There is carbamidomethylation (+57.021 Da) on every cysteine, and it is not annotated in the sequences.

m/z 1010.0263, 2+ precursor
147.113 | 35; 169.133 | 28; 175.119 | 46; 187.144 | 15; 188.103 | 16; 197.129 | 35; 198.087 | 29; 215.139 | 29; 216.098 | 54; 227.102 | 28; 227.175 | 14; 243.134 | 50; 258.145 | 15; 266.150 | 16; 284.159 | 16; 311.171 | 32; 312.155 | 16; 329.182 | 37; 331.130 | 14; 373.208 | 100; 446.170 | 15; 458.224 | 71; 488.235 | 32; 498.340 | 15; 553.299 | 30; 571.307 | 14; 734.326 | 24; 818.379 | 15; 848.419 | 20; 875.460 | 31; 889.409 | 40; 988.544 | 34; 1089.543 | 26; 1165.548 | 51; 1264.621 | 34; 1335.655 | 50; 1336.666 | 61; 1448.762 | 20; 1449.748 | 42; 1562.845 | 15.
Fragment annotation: 147.113: y(1), 187.144: int TL-CO, 188.103: a(2), 197.129: int TL-H2O, 198.087: b(2)-H2O, 215.139: int TL, 216.098: b(2), 227.102: int PE, 243.134: int LE, 258.145: y(2)-H2O, 311.171: b(3)-H2O, 312.155: b(3)-NH3, 329.182: b(3), 373.208: y(3), 446.170: int CGLD, 458.224: b(4), 488.235: y(4), 553.299: b(5)-H2O, 571.307: b(5), 889.409: y(8), 1165.548: y(10)
Possible peptides: {"NTLELVAIYLACGLDPEK": "50%", "NTLEVLAIYLACGLDPEK": "25%"}

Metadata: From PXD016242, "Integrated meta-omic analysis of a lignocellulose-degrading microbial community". Sample conditions: organism: SEM1b microbial consortium (Ruminiclostridium thermocellum, Coprothermobacter proteolyticus, Methanothermobacter thermautotrophicus and others); material: cells from culture; medium: spruce cellulose medium; time: 13 h. The sample was digested using trypsin. The spectra come from Q Exactive, and fragmentation was by HCD.